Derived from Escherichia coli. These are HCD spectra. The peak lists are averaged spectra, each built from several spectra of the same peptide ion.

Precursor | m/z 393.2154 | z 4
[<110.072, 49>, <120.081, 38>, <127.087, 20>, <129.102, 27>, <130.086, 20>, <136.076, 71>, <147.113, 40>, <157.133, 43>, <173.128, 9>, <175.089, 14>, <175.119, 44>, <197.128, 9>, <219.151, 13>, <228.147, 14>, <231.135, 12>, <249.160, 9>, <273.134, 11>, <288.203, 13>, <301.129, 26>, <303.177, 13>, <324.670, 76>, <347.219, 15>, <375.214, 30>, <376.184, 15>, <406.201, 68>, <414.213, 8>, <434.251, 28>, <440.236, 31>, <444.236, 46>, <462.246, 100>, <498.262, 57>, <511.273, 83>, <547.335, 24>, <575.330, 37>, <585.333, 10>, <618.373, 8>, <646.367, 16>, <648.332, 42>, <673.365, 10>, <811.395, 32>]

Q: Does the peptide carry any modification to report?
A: No.

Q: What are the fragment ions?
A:
mz,ion
175.119,y1
303.177,y2
440.236,y3
511.273,y4
648.332,y5
324.670,y5 2+
811.395,y6
406.201,y6 2+
498.262,y8 2+
228.147,b2
375.214,b3
462.246,b4
575.330,b5
646.367,b6
444.236,b4-H2O
347.219,a3
434.251,a4
547.335,a5
618.373,a6
273.134,internal YH-CO
301.129,internal YH
414.213,internal IYH
110.072,imm. H
120.081,imm. F
136.076,imm. Y

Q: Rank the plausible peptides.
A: RAFSLAIYHAHQR
Conf.: 99%

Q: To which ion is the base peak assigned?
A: That's b4 at m/z 462.246, in other words the first 4 residues (RAFS), charge 1+.

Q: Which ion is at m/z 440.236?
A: The peak at m/z 440.236 comes from y3, that is, the last 3 residues (HQR), charge 1+.